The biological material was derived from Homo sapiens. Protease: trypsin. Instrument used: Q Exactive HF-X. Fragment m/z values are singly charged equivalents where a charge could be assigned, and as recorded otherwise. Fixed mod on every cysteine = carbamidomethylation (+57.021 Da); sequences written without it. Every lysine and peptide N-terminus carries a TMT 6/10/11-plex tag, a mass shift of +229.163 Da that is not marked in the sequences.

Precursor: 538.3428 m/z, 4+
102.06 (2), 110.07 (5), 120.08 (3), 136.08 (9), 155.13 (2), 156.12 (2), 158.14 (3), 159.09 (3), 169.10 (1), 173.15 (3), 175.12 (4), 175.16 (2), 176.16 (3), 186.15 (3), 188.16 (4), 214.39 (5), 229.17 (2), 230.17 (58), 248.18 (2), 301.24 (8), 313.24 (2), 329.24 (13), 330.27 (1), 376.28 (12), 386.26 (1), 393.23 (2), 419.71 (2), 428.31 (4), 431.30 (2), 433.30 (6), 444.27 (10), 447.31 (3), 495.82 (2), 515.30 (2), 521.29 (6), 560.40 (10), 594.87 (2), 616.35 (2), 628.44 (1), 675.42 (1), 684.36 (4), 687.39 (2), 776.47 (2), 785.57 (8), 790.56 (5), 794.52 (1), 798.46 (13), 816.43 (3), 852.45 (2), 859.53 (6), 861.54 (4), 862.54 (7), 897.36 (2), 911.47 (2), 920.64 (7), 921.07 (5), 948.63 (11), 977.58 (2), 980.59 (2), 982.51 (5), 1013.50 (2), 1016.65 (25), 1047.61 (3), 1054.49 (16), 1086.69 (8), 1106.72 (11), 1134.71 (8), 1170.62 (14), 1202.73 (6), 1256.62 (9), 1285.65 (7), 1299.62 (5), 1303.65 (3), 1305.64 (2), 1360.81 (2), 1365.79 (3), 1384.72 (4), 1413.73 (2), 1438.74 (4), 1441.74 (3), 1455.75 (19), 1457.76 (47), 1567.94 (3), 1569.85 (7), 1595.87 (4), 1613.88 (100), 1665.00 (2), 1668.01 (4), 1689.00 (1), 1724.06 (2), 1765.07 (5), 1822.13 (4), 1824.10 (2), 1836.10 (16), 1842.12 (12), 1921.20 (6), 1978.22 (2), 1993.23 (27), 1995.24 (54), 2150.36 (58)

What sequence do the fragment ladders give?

The precursor m/z of 538.3428 at charge 4+ translates to a neutral mass of 2149.342 Da.

The y-ion series, read from the C-terminus, with a start of 19.018 (water plus a proton):
y1 376.28: +357.26 = K(+229.16)
y2 433.30: +57.02 = G
y3 790.56: +357.26 = K(+229.16)
y5 1016.65: +226.09 = a gap, perhaps E + P
y6 1202.73: +186.08 = W
y7 1365.79: +163.06 = Y
y9 1822.13: +456.34 = a gap, perhaps K(+229.16) + V
Whole peptide (MH+) minus the last y ion: 328.22 = V with the terminal +229.16

From a start of one proton (1.007), the b ions read from the N-terminal end:
b1 329.24: +328.23 = V with the terminal +229.16
b2 428.31: +99.07 = V
b3 785.57: +357.26 = K(+229.16)
b4 948.63: +163.06 = Y
b5 1134.71: +186.08 = W
b7 1360.81: +226.10 = a gap, perhaps E + P
Taking water and the last b ion from MH+ leaves 771.53 = a stretch that the mass alone does not identify

Sequence with mass gaps: VVKYW[226.10 Da]KGK.

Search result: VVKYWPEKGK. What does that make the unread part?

226.10: PE, 226.095 by calculation
The whole peptide comes to 2149.343 Da, against 2149.342 measured.

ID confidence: confident
Annotated peaks: 102.06 imm E, 136.08 imm Y, 159.09 imm W, 230.17 cleaved tag, 301.24 a1+, 329.24 b1+, 376.28 y1+, 428.31 b2+, 433.30 y2+, 785.57 b3+, 790.56 y3+, 920.64 a4+, 948.63 b4+, 1016.65 y5+, 1106.72 a5+, 1134.71 b5+, 1202.73 y6+, 1360.81 b7+, 1365.79 y7+, 1822.13 y9+, 2150.36 precursor+